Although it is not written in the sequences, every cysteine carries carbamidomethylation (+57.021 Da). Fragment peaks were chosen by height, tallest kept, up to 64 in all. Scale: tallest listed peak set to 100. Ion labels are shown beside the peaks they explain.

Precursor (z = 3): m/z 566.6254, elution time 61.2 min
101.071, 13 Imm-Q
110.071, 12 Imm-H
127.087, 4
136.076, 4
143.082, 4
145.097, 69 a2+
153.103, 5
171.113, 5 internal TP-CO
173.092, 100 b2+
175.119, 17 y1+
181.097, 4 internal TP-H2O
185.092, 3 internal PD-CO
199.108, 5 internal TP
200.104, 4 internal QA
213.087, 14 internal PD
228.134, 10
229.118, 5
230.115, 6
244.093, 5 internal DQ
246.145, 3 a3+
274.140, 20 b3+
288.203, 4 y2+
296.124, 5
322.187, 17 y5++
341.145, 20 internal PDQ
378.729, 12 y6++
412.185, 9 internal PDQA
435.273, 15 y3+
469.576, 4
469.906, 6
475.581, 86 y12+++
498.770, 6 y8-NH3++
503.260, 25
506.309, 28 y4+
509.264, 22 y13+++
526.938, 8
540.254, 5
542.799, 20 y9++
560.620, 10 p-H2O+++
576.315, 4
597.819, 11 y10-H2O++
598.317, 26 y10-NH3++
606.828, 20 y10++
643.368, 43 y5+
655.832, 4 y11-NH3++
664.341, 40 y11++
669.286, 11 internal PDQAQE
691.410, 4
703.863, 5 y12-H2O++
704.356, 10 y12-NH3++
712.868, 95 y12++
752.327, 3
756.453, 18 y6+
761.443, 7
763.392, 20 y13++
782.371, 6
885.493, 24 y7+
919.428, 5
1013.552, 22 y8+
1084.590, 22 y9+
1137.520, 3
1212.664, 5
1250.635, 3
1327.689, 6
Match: TATPDQAQEIHAFIR
Assignment confidence: confident, 99%
Other possibilities: none in contention
Theoretical neutral mass: 1696.8533 Da
Precursor error: +0.6 ppm
Intensity explained: 87%
Bond coverage: 13 of 14
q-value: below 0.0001
Source protein: Triosephosphate isomerase (tpiA, A0A139LST5)
Protein's organism: Bacteroides intestinalis
Residues the ladder does not order: T1-A2

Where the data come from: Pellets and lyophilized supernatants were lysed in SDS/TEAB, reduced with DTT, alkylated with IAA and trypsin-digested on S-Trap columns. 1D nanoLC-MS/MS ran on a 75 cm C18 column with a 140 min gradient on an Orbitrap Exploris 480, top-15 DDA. The proteins were cleaved with trypsin. Acquisition: HCD on Orbitrap Exploris 480.